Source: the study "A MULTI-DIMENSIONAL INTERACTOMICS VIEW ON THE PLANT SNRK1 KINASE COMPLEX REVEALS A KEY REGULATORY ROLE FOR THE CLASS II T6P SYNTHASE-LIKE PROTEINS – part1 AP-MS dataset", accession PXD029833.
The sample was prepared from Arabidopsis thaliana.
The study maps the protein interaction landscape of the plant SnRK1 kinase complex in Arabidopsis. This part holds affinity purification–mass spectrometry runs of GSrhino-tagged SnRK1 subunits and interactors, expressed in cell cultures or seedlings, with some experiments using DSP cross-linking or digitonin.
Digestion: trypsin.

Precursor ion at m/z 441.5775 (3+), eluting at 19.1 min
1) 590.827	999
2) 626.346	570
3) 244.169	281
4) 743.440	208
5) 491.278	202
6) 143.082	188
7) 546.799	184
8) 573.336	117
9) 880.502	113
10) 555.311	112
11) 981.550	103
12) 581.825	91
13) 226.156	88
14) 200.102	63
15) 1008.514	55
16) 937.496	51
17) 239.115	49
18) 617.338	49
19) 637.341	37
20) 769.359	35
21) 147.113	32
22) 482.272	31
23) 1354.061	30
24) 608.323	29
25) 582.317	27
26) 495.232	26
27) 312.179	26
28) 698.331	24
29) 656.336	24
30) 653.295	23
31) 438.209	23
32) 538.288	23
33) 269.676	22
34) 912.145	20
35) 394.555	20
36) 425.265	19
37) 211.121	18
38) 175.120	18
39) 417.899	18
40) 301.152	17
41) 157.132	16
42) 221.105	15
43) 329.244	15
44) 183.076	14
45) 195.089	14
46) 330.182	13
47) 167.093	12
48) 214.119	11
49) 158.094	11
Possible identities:
- AAAQTHGISNKPK (0.99)
Mods: none
Molecular formula: C56H95N19O18
Cleavages seen: 9 of 12
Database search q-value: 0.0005
Protein's organism: Arabidopsis thaliana
Stretches of unproven order: G7-I8, S9-K11
Ion assignments:
b2	143.082
y1	147.113
internal HG-CO	167.093
internal HG	195.089
internal AQ	200.102
internal TH-CO	211.121
b3	214.119
internal TH-H2O	221.105
y2-H2O	226.156
internal TH	239.115
y2	244.169
internal AQT	301.152
y12 3+	417.899
internal AQTH	438.209
y9-H2O 2+	482.272
y9 2+	491.278
y10-NH3 2+	546.799
y10 2+	555.311
y5	573.336
y11-H2O 2+	581.825
y11-NH3 2+	582.317
y11 2+	590.827
y12-H2O 2+	617.338
y12 2+	626.346
y7	743.440
y8	880.502
y9	981.550